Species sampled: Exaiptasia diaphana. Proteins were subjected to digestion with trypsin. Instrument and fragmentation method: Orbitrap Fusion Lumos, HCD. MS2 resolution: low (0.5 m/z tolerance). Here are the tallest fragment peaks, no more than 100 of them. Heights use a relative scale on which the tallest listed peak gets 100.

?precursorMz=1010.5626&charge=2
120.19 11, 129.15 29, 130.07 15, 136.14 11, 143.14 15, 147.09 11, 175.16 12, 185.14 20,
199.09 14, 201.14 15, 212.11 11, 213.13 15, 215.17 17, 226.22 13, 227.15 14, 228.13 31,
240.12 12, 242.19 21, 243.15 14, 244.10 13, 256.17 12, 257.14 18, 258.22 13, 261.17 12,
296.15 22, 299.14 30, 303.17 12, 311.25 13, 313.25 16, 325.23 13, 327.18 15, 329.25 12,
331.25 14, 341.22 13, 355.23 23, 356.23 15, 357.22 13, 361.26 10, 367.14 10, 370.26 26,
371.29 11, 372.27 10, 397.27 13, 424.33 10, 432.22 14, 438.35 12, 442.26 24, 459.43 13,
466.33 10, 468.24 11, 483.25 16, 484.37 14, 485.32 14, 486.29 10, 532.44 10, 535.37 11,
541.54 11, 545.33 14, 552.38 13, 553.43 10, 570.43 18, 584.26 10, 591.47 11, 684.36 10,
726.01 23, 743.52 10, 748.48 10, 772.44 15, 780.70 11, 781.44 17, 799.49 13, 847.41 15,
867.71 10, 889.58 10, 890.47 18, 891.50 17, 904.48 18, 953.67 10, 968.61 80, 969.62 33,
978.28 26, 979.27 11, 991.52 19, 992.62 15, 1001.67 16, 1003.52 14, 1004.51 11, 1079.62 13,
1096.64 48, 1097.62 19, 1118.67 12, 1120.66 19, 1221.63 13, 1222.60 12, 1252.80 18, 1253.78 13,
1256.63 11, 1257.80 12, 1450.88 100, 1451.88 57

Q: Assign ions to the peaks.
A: 175.16: y1 +R; 303.17: y2 +Q; 432.22: y3 +E; 545.33: y4 +L; 772.44: y6 +NL; 968.61: y8 +PV; 1096.64: y9 +Q; 1252.80: y11 +GV; 1450.88: y13 +PT; 726.01: y13^2; 215.17: b2 +LT; 442.26: b4 +VQ; 570.43: b5 +Q; 1079.62: y9-NH3; 424.33: b4-H2O; 552.38: b5-H2O; 1001.67: parent-H2O^2; 969.62: y8+i; 1097.62: y9+i; 1253.78: y11+i; 1451.88: y13+i

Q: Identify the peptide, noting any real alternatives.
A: LTVQQPTGVQPVNLLEQR (confident, 99%)

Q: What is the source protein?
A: Uncharacterized protein (A0A913YMB6), residues 483 to 500.